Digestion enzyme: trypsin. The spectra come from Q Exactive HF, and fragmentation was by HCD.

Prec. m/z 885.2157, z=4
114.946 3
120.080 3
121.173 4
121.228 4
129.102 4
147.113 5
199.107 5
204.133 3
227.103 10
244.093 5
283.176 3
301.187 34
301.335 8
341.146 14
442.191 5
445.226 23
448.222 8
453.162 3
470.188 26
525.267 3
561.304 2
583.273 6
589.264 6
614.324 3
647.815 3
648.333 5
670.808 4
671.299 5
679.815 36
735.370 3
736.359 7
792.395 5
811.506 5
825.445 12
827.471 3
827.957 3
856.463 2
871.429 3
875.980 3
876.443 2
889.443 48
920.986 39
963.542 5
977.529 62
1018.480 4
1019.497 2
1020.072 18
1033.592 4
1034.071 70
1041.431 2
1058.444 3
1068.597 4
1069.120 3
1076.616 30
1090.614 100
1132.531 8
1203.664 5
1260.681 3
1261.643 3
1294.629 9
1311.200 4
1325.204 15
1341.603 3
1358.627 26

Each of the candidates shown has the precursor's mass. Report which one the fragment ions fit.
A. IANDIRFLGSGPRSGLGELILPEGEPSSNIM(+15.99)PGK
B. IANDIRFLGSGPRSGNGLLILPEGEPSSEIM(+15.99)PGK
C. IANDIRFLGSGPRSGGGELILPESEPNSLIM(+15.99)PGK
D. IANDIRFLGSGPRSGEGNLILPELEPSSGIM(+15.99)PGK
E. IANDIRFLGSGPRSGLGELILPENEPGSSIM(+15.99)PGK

Select E (IANDIRFLGSGPRSGLGELILPENEPGSSIM(+15.99)PGK). Matched b and y ions per candidate: 17 for A, 5 for B, 5 for C, 11 for D and 25 for E.

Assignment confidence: very strong
Interpreted peaks: 1090.614 (b21(2+)); 1034.071 (b20(2+)); 977.529 (b19(2+)); 889.443 (y9); 920.986 (b18(2+)); 679.815 (y13(2+)); 301.187 (y3); 470.188 (internal PENE); 1358.627 (y13); 445.226 (y9(2+)); 1325.204 (b25(2+)); 341.146 (internal PEN); 825.445 (y9-CH4SO); 227.103 (internal PE); 1294.629 (y13-CH4SO); 448.222 (y4); 1132.531 (y11); 736.359 (y14(2+)); 589.264 (internal PGSSIM(+15.99)); 671.299 (y13-NH3(2+)); 648.333 (y6); 792.395 (y8); 244.093 (internal EN); 147.113 (y1); 199.107 (internal PE-CO); 1203.664 (b23(2+)); 1018.480 (y10); 129.102 (y1-H2O); 670.808 (y13-H2O(2+)); 647.815 (y13-CH4SO(2+)); 204.133 (y2); 871.429 (y9-H2O); 827.957 (b16(2+)); 1341.603 (y13-NH3); 1260.681 (b24(2+)); 120.080 (imm. F); 614.324 (b18(3+)); 735.370 (y7); 283.176 (y3-H2O); 856.463 (b17(2+)); 561.304 (y5)